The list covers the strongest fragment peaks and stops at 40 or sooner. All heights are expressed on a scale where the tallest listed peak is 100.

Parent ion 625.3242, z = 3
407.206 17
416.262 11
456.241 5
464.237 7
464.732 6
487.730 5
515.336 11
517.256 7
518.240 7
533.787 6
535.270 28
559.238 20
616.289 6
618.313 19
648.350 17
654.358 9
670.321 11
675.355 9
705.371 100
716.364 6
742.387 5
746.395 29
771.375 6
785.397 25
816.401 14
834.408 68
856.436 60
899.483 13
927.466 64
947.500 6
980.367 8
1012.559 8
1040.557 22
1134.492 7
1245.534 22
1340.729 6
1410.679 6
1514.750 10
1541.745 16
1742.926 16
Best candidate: MSVRPVDAALEGLQTMR, 99%
Molecular formula: C78H136N24O25S2 | Monoisotopic mass: 1872.9550 Da | Precursor error: -2.2 ppm | Explained intensity: 67% | Backbone bonds with an ion: 9 of 16 | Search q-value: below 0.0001 | Neutral mass: 1872.951 Da | Stretches of unproven order: S2-D7, T15-R17
Identified fragments:
- y3, 407.206
- y4, 535.270
- y5, 648.350
- y6, 705.371
- y7, 834.408
- y8, 947.500
- y16, 1742.926
- b7, 785.397
- b8, 856.436
- b9, 927.466
- b9^2, 464.237
- b10, 1040.557
- y4-H2O, 517.256
- y4-NH3, 518.240
- y7-H2O, 816.401
- b4-H2O, 456.241
- a9, 899.483
- a10, 1012.559

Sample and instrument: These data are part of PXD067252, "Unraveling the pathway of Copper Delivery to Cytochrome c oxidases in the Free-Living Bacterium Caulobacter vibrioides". The sample is from Caulobacter vibrioides NA1000. Conditions of this sample: strain: NA1000; material: whole cells. Peptides were generated by digestion with trypsin. These spectra were measured on timsTOF Pro.